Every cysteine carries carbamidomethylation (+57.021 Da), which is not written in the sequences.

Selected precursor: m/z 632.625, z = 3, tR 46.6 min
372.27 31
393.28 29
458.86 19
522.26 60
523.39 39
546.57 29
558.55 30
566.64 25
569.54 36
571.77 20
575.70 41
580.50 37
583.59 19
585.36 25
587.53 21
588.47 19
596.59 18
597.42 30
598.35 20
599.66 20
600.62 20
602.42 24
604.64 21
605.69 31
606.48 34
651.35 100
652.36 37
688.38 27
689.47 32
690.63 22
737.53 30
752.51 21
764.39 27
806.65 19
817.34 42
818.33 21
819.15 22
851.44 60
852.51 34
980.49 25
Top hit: SDKGDGEQVESLEEFAR [high]
Mods: none | Formula: C78H122N22O33 | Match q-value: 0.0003 | Precursor neutral mass: 1894.853 Da | Order not shown by the fragments: S1-E7, F15-R17
Assigned peaks: 393.28 = y3 | 458.86 = b9(2+) | 522.26 = y4 | 566.64 = b11(2+) | 604.64 = y10(2+) | 651.35 = y5 | 652.36 = y5 13C | 752.51 = b14(2+) | 764.39 = y6 | 817.34 = b8 | 818.33 = b8 13C | 851.44 = y7 | 852.51 = y7 13C | 980.49 = y8

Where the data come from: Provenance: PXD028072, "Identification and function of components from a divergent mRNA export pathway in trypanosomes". Sample: Trypanosoma cruzi Dm28c. The study looks for protein interactors of the mRNA export factors TcSub2 and TceIF4AIII in Trypanosoma cruzi, to find new parts of the trypanosome mRNA maturation and export machinery. Each bait purification is paired with a wild-type control purification. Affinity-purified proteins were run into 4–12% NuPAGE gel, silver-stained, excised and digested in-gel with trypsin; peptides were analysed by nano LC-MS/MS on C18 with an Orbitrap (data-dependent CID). Sample conditions: strain: Dm28c; genotype: wild type. The enzyme used for digestion was trypsin. Source instrument: LTQ Orbitrap XL ETD. MS2 resolution: low (0.5 m/z tolerance).